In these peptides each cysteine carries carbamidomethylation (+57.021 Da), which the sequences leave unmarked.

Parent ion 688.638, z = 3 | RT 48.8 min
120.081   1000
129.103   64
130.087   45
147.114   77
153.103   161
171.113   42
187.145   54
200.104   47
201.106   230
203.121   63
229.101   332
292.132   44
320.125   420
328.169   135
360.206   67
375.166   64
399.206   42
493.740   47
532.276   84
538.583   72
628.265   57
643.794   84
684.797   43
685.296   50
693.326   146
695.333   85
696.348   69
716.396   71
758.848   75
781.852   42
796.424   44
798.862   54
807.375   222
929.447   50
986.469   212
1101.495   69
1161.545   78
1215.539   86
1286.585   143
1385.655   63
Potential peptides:
#1 GDFMPMVANDGPHYGDNVK, 0.99
Formula: C89H130N24O29S2
Intensity explained: 81%
Cleavages seen: 12 of 18
Taxon: Brucella abortus
Labelled peaks:
120.081	imm F
320.125	b3
229.101	internal MP
201.106	internal MP-CO
807.375	y15++
986.469	y9
693.326	y13++
1286.585	y12
328.169	internal PMV
1215.539	y11
695.333	y6
643.794	y12++
532.276	y5
147.114	y1
758.848	y14++
1101.495	y10
129.103	y1-H2O
1385.655	y13
798.862	y15-NH3++
929.447	y8
685.296	b13++
493.740	y9++
130.087	y1-NH3
292.132	a3
171.113	internal VA
399.206	internal PMVA

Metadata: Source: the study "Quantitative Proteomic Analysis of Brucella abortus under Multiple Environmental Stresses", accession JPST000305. Source organism: Brucella abortus. Recorded for this sample: strain: 104-M; material: cells. The proteins underwent trypsin digestion. The spectra were recorded on Q Exactive.